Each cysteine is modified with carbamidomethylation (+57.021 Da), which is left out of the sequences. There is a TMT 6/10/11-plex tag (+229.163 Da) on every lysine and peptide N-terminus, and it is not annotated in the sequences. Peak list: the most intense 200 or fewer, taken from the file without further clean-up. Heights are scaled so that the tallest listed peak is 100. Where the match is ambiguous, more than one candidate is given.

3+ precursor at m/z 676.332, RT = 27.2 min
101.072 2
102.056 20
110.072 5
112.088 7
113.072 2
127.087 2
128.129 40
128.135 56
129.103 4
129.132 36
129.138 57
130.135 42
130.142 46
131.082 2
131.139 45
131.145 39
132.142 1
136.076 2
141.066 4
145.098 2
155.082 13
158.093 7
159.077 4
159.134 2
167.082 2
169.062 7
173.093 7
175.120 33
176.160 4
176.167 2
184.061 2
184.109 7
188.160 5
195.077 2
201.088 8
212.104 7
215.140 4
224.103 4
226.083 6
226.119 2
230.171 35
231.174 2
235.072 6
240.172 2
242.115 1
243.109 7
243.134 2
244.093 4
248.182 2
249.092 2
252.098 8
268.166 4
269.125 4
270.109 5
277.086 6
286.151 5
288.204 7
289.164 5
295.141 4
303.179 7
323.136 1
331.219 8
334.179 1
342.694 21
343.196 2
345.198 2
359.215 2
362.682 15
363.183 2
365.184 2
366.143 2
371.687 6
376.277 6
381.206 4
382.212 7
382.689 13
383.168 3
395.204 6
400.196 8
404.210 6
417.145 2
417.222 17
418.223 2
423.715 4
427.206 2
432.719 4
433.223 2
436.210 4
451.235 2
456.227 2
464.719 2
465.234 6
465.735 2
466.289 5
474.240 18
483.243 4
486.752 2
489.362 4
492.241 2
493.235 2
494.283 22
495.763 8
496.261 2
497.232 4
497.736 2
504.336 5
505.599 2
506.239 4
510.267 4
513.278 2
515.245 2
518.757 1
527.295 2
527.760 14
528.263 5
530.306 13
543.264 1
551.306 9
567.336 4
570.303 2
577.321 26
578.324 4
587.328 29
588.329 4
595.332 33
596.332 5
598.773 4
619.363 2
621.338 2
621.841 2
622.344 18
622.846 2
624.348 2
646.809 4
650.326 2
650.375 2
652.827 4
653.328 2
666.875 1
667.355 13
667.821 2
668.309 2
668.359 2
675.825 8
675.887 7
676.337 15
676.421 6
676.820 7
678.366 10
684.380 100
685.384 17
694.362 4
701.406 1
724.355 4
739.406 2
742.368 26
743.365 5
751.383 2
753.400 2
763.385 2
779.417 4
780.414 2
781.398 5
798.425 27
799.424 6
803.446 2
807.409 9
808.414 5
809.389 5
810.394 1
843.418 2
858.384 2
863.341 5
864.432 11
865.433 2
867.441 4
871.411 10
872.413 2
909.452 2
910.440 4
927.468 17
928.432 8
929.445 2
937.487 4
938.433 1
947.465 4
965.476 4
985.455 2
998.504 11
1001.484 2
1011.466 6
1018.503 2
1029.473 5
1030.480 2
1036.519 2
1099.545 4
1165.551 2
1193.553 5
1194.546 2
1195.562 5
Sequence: TYTM[Oxidation]EGTAENPGINQR
Match probability: 0.99
Chemical formula: C81[13C]4H136N23[15N]O31S
Monoisotopic mass: 2025.9629 Da
Bonds covered: 15 of 15
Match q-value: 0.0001
Species: Homo sapiens
Marked peaks: 101.072 Imm-Q, 102.056 Imm-E, 112.088 Imm-R-NH3, 127.087 internal PG-CO, 128.129 reporter, 128.135 reporter, 129.132 reporter, 129.138 reporter, 130.135 reporter, 130.142 reporter, 131.082 internal GT-CO, 131.139 reporter, 131.145 reporter, 132.142 reporter isotope, 136.076 Imm-Y, 141.066 internal GT-H2O, 145.098 internal TA-CO, 155.082 internal PG, 158.093 y1-NH3+, 159.077 internal GT, 173.093 internal TA, 175.120 y1+, 184.109 internal NP-CO, 201.088 internal AE, 212.104 internal NP, 226.083 internal EN-H2O, 230.171 cleaved tag, 231.174 cleaved tag isotope, 243.109 internal NQ, 244.093 internal EN, 249.092 internal TM[Oxidation], 268.166 internal PGI, 269.125 internal NPG, 277.086 internal M[Oxidation]E, 286.151 y2-NH3+, 303.179 y2+, 331.219 b1+, 334.179 y6-NH3++, 342.694 y6++, 343.196 y6++ isotope, 382.212 internal NPGI, 400.196 y3-NH3+, 417.222 y3+, 418.223 y3+ isotope, 466.289 a2+, 494.283 b2+, 510.267 internal PGINQ, 513.278 y4-NH3+, 530.306 y4+, 567.336 a3+, 570.303 y5-NH3+, 577.321 b3-H2O+, 578.324 b3-H2O+ isotope, 587.328 y5+, 588.329 y5+ isotope, 595.332 b3+, 596.332 b3+ isotope, 667.355 y6-NH3+, 668.359 y6-NH3+ isotope, 678.366 b4-CH4SO+, 684.380 y6+, 685.384 y6+ isotope, 724.355 b4-H2O+, 742.368 b4+, 743.365 b4+ isotope, 781.398 y7-NH3+, 798.425 y7+, 799.424 y7+ isotope, 807.409 b5-CH4SO+, 808.414 b5-CH4SO+ isotope, 843.418 a5+, 864.432 b6-CH4SO+, 865.433 b6-CH4SO+ isotope, 871.411 b5+, 872.413 b5+ isotope, 909.452 y8-H2O+, 910.440 y8-NH3+, 927.468 y8+, 928.432 b6+, 965.476 b7-CH4SO+, 998.504 y9+, 1001.484 a7+, 1011.466 b7-H2O+, 1029.473 b7+, 1030.480 b7+ isotope, 1036.519 b8-CH4SO+, 1099.545 y10+

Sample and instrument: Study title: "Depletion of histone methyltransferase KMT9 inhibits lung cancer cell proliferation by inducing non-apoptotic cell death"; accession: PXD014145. Species of origin: Homo sapiens. Recorded for this sample: strain: A549; material: cells; time: 3 days after transfection; medium: DMEM with 10% fetal calf serum; mixed conditions: siControl and siKMT9alpha knock-down, 4 replicates each. Cleavage enzyme: trypsin. The instrument in this experiment was Q Exactive; ions were fragmented by HCD.